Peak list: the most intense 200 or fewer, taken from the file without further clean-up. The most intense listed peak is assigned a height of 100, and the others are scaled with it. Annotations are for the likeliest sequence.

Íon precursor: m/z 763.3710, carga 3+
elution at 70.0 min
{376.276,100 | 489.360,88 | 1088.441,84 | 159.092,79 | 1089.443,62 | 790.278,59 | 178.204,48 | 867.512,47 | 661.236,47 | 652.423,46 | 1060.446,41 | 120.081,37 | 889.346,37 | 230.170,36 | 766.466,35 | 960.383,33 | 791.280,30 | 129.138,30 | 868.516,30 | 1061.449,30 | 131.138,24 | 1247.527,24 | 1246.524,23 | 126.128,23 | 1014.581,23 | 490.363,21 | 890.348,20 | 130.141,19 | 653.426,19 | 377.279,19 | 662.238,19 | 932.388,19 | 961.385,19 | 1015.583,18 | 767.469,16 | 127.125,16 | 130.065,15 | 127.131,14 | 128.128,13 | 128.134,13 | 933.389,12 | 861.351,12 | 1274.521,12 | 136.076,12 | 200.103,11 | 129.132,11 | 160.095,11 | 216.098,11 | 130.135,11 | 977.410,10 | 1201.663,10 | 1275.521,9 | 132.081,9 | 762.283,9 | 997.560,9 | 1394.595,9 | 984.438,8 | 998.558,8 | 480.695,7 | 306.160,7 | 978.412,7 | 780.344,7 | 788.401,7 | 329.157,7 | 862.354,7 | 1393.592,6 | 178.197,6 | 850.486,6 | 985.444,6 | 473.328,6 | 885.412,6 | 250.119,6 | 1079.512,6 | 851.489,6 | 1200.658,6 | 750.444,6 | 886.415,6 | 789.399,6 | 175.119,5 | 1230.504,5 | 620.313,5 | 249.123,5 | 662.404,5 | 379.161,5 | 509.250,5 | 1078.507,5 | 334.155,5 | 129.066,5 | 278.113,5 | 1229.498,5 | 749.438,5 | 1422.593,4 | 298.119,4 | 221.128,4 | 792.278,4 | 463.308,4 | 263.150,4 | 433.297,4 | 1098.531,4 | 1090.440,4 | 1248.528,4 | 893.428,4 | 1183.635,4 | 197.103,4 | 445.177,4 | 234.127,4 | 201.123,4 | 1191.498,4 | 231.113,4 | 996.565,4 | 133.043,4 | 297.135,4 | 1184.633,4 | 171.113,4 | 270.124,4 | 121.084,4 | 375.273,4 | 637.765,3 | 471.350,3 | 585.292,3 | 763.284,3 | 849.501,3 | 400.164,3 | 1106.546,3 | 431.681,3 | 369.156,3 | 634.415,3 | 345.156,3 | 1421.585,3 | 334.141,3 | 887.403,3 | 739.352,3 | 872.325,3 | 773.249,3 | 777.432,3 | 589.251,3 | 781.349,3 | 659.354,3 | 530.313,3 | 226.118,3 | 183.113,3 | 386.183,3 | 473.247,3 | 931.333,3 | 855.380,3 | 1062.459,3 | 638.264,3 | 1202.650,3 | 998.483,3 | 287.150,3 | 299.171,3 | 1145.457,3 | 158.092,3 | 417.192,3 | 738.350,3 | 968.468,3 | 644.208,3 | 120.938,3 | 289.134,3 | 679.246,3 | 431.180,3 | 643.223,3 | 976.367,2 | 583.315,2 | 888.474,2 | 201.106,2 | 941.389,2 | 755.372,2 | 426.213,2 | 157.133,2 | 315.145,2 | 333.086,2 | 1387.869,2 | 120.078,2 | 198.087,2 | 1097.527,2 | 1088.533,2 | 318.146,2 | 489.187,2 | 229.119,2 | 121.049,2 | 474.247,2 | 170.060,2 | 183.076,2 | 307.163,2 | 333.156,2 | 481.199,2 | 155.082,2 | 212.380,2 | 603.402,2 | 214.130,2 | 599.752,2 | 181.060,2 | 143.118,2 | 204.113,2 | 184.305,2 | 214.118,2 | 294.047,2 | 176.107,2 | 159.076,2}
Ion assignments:
- y1, 376.276
- y2, 489.360
- y3, 652.423
- y4, 766.466
- y5, 867.512
- y6, 1014.581
- y7, 1200.658
- b2, 214.130
- b3, 329.157
- b4, 489.187
- b6, 661.236
- b7, 790.278
- b8, 889.346
- b8^2, 445.177
- b9, 960.383
- b9^2, 480.695
- b10, 1088.441
- b11, 1274.521
- b11^2, 637.765
- b12, 1421.585
- y2-H2O, 471.350
- y3-H2O, 634.415
- y4-NH3, 749.438
- y5-H2O, 849.501
- y5-NH3, 850.486
- y6-H2O, 996.565
- y6-NH3, 997.560
- y7-NH3, 1183.635
- b2-NH3, 197.103
- b6-H2O, 643.223
- b6-NH3, 644.208
- b7-NH3, 773.249
- b8-NH3, 872.325
- a7, 762.283
- a8, 861.351
- a9, 932.388
- a10, 1060.446
- a11, 1246.524
- a12, 1393.592
- VA-CO internal, 143.118
- VA internal, 171.113
- TN-H2O internal, 198.087
- AQ internal, 200.103
- EV-CO internal, 201.123
- TN internal, 216.098
- FT-CO internal, 221.128
- EV internal, 229.119
- FT-H2O internal, 231.113
- FT internal, 249.123
- NY-CO internal, 250.119
- NY internal, 278.113
- QW-CO internal, 287.150
- VAQ internal, 299.171
- WF-CO internal, 306.160
- QW internal, 315.145
- DC(cam)G internal, 333.086
- WF internal, 334.155
- TNY internal, 379.161
- AQW internal, 386.183
- immonium F, 120.081
- immonium C(cam), 133.043
- immonium Y, 136.076
- immonium W, 159.092
- whole tag, 230.170
- reporter ion, 126.128
- reporter ion, 127.125
- reporter ion, 127.131
- reporter ion, 128.128
- reporter ion, 128.134
- reporter ion, 129.132
- reporter ion, 129.138
- reporter ion, 130.135
- reporter ion, 130.141
- reporter ion, 131.138
- immonium F+i, 121.084
- immonium W+i, 160.095
- AQ internal+i, 201.106
- WF-CO internal+i, 307.163
- y1+i, 377.279
- b9^2+i, 481.199
- y2+i, 490.363
- b11^2+i, 638.264
- y3+i, 653.426
- b6+i, 662.238
- a7+i, 763.284
- y4+i, 767.469
- b7+i, 791.280
- b7+2i, 792.278
- y5-NH3+i, 851.489
- a8+i, 862.354
- y5+i, 868.516
- b8+i, 890.348
- a9+i, 933.389
- b9+i, 961.385
- y6-NH3+i, 998.558
- y6+i, 1015.583
- a10+i, 1061.449
- a10+2i, 1062.459
- b10+i, 1089.443
- b10+2i, 1090.440
- y7-NH3+i, 1184.633
- a11+i, 1247.527
- a11+2i, 1248.528
- b11+i, 1275.521
- a12+i, 1394.595
- b12+i, 1422.593
Best hit: GRDC(cam)GDEVAQWFTNYLK(tmt)
Confidence in the match: secure, 99%
Alternatives: none
Modified residues: carbamidomethylation on C4 and a TMT 6/10/11-plex tag on K17
Chemical formula: C98[13C]4H151N26[15N]O31S
Explained intensity: 81%
Bonds covered: 14 of 16
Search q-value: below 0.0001
From protein: Mitochondrial amidoxime reducing component 2 (Mtarc2, Q922Q1)
Residues: 157-173
Organism: Mus musculus
Neutral mass: 2287.091 Da
Residues the ladder does not order: G1-R2, G5-D6

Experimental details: organism=Mus musculus. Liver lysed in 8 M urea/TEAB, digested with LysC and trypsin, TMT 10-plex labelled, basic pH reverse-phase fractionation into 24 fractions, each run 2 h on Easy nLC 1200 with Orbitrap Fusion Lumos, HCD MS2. Conditions of this sample: run type: fraction series; material: liver; genotype: Hlcs floxed; time: 24 h fasted; tmt mix: eGFP-injected control and iCre-injected Hlcs liver knockout; fraction: 3. Proteins were digested with trypsin. How were the spectra acquired? On Orbitrap Fusion Lumos, using HCD.